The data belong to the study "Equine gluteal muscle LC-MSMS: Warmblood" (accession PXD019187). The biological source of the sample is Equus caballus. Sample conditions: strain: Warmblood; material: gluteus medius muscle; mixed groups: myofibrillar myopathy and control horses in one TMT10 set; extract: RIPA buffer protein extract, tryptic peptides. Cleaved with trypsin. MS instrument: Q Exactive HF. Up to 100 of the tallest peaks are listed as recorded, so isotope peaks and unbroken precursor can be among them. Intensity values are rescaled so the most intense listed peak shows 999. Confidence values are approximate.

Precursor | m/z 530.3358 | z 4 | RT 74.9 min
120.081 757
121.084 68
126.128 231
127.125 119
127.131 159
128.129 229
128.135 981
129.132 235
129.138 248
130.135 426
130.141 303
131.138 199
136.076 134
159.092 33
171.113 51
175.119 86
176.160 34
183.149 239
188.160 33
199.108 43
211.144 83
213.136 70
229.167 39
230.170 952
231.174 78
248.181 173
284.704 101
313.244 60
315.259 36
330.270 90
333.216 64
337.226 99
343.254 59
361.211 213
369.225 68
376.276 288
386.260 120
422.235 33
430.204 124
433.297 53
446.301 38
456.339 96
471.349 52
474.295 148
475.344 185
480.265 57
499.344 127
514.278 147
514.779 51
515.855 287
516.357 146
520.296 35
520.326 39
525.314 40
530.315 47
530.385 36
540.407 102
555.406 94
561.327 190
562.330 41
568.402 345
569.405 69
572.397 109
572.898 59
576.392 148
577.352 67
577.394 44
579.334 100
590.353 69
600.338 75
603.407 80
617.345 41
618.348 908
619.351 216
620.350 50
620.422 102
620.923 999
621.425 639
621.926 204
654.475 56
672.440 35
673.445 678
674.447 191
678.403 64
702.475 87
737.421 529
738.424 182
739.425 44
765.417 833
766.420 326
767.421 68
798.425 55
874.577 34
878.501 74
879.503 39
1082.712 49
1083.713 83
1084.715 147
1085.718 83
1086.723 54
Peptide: [TMT6plex]-MISGFIPLK[TMT6plex]PTVK[TMT6plex]
Conf.: 0.99
Mods: a TMT 6/10/11-plex tag on the N-terminus, a TMT 6/10/11-plex tag on K9 and a TMT 6/10/11-plex tag on K13 | Elemental formula: C92[13C]12H175N18[15N]3O22S | Share of listed intensity explained: 81% | Bonds covered: 12 of 12 | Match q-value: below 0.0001 | Protein's organism: Equus caballus | Measured neutral mass: 2117.314 Da | Order taken from the database: none
Labelled peaks: 120.08: imm. F | 121.08: imm. F 13C | 126.13: tag reporter | 127.13: tag reporter | 127.13: tag reporter | 128.13: tag reporter | 128.14: tag reporter | 129.13: tag reporter | 129.14: tag reporter | 130.14: tag reporter | 130.14: tag reporter | 131.14: tag reporter | 171.11: int PT-28 | 183.15: int IP-28 | 199.11: int PT | 211.14: int IP | 230.17: cleaved tag | 231.17: cleaved tag 13C | 333.22: a1 | 337.23: y4(2+) | 361.21: b1 | 376.28: y1 | 446.30: a2 | 471.35: int LK[TMT6plex] | 474.30: b2 | 475.34: y2 | 515.86: y5(2+) | 516.36: y5(2+) 13C | 561.33: b3 | 562.33: b3 13C | 568.40: int PLK[TMT6plex] | 569.41: int PLK[TMT6plex] 13C | 572.40: y6(2+) | 572.90: y6(2+) 13C | 576.39: y3 | 577.39: y3 13C | 590.35: a4 | 600.34: b4-18 | 618.35: b4 | 619.35: b4 13C | 620.35: b4 13C2 | 620.92: y7(2+) | 621.43: y7(2+) 13C | 621.93: y7(2+) 13C2 | 673.45: y4 | 674.45: y4 13C | 737.42: a5 | 738.42: a5 13C | 739.43: a5 13C2 | 765.42: b5 | 766.42: b5 13C | 767.42: b5 13C2 | 878.50: b6 | 879.50: b6 13C
Another precursor seems to contribute: [TMT6plex]-IIFVVGGPGSGK[TMT6plex] [z=3] - 433.30: y2 | 456.34: b2 | 520.33: y3 | 577.35: y4 | 603.41: b3 | 702.48: b4